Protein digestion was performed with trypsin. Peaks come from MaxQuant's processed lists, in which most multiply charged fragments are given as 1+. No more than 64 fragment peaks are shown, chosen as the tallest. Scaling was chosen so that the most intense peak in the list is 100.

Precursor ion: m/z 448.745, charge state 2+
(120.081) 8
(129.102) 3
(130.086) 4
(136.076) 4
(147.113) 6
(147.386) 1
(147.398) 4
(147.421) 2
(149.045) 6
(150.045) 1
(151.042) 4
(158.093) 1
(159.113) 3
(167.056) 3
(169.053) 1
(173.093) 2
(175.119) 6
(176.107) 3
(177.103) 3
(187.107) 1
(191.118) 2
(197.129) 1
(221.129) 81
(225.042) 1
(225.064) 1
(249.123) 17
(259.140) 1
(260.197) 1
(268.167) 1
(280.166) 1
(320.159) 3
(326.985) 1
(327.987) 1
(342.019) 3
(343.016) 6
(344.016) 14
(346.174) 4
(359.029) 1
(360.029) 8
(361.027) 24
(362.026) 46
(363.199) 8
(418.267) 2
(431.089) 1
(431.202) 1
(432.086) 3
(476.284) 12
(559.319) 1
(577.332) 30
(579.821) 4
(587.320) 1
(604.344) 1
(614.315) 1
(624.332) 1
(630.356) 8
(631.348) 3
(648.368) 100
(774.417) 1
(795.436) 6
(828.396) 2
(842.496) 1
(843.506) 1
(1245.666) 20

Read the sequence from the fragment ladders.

Precursor m/z = 448.745, charge = 2+, neutral mass = 895.475 Da.

Reading the y ions from the C-terminus, with water plus a proton (19.018) as the start:
y1 175.119: +156.101 = R
y3 363.199: +188.080 = perhaps G + M, or S + T (order unknown)
y4 476.284: +113.085 = L/I
y5 577.332: +101.048 = T
y6 648.368: +71.036 = A
y7 795.436: +147.068 = F
From: last y ion; to: whole peptide (MH+); difference: 101.05 = T

b ladder, starting at 1.007 for a proton, read from the N-terminus:
b2 249.123: +248.116 = perhaps F + T (order unknown)
b3 320.159: +71.036 = A

The steps fix TFATL[188.080 Da]R, where a mass stands for residues that they leave open. Read L as L or I.

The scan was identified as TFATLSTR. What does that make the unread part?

188.080 = ST (calculated 188.080)
Whole peptide: calculated 895.476 Da, measured 895.475.

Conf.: 99%
Ions assigned: 120.081 is imm F; 158.093 is y1-17; 173.093 is internal AT; 175.119 is y1; 221.129 is a2; 249.123 is b2; 259.140 is y2-17; 280.166 is y5-18(2+); 320.159 is b3; 346.174 is y3-17; 363.199 is y3; 476.284 is y4; 559.319 is y5-18; 577.332 is y5; 630.356 is y6-18; 631.348 is y6-17; 648.368 is y6; 795.436 is y7